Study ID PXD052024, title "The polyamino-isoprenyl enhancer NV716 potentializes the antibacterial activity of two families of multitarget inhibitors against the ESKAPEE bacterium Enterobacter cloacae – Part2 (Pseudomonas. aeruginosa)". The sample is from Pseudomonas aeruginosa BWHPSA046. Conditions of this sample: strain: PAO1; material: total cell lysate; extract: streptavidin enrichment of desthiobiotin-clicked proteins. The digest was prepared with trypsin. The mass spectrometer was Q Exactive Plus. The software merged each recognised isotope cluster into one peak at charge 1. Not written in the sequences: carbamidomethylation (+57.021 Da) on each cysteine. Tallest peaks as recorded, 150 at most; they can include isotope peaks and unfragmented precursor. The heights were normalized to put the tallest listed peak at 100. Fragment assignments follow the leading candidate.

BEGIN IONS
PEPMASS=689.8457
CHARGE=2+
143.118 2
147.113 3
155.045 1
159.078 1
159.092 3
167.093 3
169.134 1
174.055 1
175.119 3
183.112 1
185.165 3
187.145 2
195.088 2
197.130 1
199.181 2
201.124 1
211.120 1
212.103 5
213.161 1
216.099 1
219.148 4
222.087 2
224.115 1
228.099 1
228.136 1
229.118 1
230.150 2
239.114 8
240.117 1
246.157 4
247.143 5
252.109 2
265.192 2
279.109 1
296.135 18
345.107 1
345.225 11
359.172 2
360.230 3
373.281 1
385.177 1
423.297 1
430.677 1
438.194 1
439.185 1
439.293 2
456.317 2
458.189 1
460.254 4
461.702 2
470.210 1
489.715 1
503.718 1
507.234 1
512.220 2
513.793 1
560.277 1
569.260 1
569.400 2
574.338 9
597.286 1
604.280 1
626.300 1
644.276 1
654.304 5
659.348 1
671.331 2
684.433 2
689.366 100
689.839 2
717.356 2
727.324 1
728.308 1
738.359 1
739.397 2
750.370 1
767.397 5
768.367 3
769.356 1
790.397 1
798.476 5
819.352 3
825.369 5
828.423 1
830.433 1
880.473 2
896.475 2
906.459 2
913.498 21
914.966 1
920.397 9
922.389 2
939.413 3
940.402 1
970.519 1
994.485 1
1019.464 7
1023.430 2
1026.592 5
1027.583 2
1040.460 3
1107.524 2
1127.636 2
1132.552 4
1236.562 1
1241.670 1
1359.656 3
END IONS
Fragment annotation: [(175.119, "y1+ +R"), (246.157, "y2+ +A"), (819.352, "y7+"), (920.397, "y8+ +T"), (1019.464, "y9+ +V"), (1132.552, "y10+ +I"), (247.143, "b2+ +FV"), (360.230, "b3+ +I"), (790.397, "b7+"), (219.148, "a2+")]
Putative IDs: {"FVIVTDDDIDAR": "99%"}
Molecular formula: C60H95N15O22
Monoisotopic mass: 1377.6776 Da
Precursor mass error: -0.6 ppm
Share of listed intensity explained: 11%
Precursor neutral mass: 1377.677 Da
Residues the ladder does not order: F1-V2, D8-D10